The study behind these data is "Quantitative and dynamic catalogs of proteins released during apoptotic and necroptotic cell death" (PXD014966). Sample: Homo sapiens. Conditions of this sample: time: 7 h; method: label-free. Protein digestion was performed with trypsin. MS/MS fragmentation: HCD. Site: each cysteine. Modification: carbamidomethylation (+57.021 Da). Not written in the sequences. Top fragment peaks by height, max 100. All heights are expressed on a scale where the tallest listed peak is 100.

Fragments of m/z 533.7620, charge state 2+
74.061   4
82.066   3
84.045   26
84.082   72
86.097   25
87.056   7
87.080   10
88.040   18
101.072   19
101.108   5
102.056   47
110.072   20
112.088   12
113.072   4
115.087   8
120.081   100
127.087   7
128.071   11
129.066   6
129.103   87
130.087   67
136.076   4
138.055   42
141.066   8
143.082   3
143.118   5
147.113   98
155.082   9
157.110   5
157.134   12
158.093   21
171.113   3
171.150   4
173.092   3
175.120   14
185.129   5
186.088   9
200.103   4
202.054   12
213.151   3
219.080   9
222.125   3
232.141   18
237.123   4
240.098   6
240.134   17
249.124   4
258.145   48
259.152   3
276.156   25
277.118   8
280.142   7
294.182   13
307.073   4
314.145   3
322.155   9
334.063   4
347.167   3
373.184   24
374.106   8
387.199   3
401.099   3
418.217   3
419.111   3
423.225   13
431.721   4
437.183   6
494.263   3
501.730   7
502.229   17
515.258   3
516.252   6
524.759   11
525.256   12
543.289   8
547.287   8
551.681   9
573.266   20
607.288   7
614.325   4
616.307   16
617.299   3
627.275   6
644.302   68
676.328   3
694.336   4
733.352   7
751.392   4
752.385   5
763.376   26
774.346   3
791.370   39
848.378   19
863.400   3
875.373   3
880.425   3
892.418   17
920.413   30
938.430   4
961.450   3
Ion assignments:
120.081  immonium F
147.113  y1
129.103  y1-H2O
84.082  immonium K-NH3
644.302  b6
130.087  y1-NH3
258.145  y2-H2O
102.056  immonium E
791.370  b7
920.413  b8
84.045  immonium E-H2O
763.376  a7
276.156  y2
373.184  b3
573.266  b5
88.040  immonium D
502.229  b4
892.418  a8
616.307  a6
423.225  y3
525.256  parent-NH3^2
112.088  immonium R-NH3
524.759  parent-H2O^2
627.275  b6-NH3
101.108  immonium K
694.336  y6
74.061  immonium T
676.328  y6-H2O
494.263  y4
774.346  b7-NH3
Top candidate: RTDEAAFQ[Deamidated]K, confident, 99%
Modifications: deamidation on Q8; Calculated monoisotopic mass: 1065.5091 Da; Precursor error: +0.3 ppm; Matched intensity: 63%; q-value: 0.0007; Protein match: Protein S100-A4 (S100A4, P26447); Protein positions: 49-57; Order taken from the database: R1-D3